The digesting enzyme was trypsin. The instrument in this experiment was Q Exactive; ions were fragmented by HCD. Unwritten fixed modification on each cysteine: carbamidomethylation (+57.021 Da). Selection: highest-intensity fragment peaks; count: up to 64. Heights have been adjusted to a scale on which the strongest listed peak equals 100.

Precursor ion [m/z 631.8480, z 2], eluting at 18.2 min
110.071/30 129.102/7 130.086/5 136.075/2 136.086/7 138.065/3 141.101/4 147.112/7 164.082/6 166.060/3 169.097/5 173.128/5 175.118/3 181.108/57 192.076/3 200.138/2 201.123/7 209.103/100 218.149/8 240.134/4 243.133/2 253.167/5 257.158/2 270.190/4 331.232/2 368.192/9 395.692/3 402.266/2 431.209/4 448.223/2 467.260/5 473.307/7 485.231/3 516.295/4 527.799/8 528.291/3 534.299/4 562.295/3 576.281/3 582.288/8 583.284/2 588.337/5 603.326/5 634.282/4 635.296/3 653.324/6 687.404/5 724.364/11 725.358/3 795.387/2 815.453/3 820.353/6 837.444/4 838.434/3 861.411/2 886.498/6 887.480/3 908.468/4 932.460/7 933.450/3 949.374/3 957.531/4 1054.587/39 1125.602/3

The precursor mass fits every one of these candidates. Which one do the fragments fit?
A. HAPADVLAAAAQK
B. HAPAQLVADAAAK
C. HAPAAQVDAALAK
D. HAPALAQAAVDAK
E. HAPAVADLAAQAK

C, namely HAPAAQVDAALAK. Matched b and y ions per candidate: 6 for A, 7 for B, 19 for C, 7 for D and 7 for E.

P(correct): 99%
Marked peaks:
- 147.11: y1+
- 218.15: y2+
- 331.23: y3+
- 402.27: y4+
- 473.31: y5+
- 588.34: y6+
- 687.40: y7+
- 815.45: y8+
- 886.50: y9+
- 957.53: y10+
- 1054.59: y11+
- 527.80: y11++
- 1125.60: y12+
- 209.10: b2+
- 448.22: b5+
- 576.28: b6+
- 395.69: b8++
- 861.41: b9+
- 431.21: b9++
- 932.46: b10+
- 129.10: y1-H2O+
- 130.09: y1-NH3+
- 200.14: y2-H2O+
- 201.12: y2-NH3+
- 181.11: a2+
- 141.10: internal AP-CO
- 169.10: internal AP
- 240.13: internal APA
- 368.19: internal PAAQ
- 467.26: internal PAAQV
- 582.29: internal PAAQVD
- 110.07: imm. H